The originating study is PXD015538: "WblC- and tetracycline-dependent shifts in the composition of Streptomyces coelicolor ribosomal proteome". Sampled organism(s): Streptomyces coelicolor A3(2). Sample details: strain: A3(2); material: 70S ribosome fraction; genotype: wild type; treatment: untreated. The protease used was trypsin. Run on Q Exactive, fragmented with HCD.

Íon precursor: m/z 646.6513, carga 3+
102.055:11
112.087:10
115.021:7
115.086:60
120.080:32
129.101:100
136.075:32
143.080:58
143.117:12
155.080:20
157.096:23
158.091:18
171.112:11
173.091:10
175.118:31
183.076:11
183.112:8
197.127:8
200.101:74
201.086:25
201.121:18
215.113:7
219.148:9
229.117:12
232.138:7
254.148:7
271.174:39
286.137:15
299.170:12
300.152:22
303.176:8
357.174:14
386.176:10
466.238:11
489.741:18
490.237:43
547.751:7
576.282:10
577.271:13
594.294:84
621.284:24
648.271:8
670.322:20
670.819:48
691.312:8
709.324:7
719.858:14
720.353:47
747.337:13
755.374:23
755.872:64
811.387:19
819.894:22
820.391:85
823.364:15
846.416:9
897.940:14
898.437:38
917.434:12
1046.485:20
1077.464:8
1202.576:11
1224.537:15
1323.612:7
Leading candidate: AAGVEAVVFDRGGN(+0.98)QYAGR (almost certain)
Mods: deamidation on N14
Chemical formula: C83H128N26O28
Monoisotopic mass: 1936.9391 Da
Intensity explained: 82%
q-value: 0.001
Measured neutral mass: 1936.932 Da
Stretches of unproven order: none
Ions assigned: y1 at 175.118 | y2 at 232.138 | y3 at 303.176 | y4 at 466.238 | y5 at 594.294 | y6 at 709.324 | y8 at 823.364 | y9 2+ at 490.237 | y10 2+ at 547.751 | y11 2+ at 621.284 | y12 2+ at 670.819 | y13 2+ at 720.353 | y14 2+ at 755.872 | y15 2+ at 820.391 | y17 2+ at 898.437 | b2 at 143.080 | b3 at 200.101 | b4 at 299.170 | y1-NH3 at 158.091 | y2-NH3 at 215.113 | y5-NH3 at 577.271 | y10-NH3 at 1077.464 | y11-NH3 at 1224.537 | y12-NH3 at 1323.612 | y15-H2O 2+ at 811.387 | a2 at 115.086 | a4 at 271.174 | internal-GV-CO at 129.101 | internal-AV-CO at 143.117 | internal-GV at 157.096 | internal-AV at 171.112 | internal-EA-CO at 173.091 | internal-EA-H2O at 183.076 | internal-EA at 201.086 | internal-VE-CO at 201.121 | internal-VE at 229.117 | internal-GVE at 286.137 | internal-VEA at 300.152 | internal-AGVE at 357.174 | internal-DRGG at 386.176 | immonium E at 102.055 | immonium R-NH3 at 112.087 | immonium F at 120.080 | immonium Y at 136.075